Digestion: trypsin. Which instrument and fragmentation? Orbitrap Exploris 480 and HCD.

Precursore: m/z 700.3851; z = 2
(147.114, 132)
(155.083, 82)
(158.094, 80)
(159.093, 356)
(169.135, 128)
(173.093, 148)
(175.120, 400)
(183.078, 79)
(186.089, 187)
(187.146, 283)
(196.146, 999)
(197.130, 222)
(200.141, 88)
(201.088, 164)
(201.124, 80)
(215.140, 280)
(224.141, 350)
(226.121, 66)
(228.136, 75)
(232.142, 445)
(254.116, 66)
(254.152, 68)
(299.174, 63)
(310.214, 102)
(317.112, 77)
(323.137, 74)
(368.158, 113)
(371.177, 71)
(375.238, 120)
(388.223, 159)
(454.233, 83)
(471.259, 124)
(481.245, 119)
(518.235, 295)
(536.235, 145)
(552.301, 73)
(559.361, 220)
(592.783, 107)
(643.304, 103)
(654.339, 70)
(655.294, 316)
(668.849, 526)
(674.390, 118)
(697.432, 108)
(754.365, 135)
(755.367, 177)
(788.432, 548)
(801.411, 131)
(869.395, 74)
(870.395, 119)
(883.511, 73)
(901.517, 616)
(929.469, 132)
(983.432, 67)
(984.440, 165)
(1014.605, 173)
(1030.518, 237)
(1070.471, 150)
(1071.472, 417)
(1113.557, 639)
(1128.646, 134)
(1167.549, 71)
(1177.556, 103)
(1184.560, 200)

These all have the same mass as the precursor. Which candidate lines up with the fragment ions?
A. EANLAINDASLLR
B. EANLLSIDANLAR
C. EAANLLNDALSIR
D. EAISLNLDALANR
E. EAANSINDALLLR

C; EAANLLNDALSIR. b and y ions that find a matching peak: 6 for A, 2 for B, 9 for C, 2 for D and 4 for E.

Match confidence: almost certain
Fragment annotation: 175.120 is y1 +R, 375.238 is y3 +SI, 559.361 is y5 +AL, 674.390 is y6 +D, 788.432 is y7 +N, 901.517 is y8 +L, 1014.605 is y9 +L, 1128.646 is y10 +N, 201.088 is b2 +EA, 158.094 is y1-NH3, 883.511 is y8-H2O, 183.078 is b2-H2O, 254.116 is b3-H2O, 368.158 is b4-H2O, 481.245 is b5-H2O, 173.093 is a2, 299.174 is internal ANL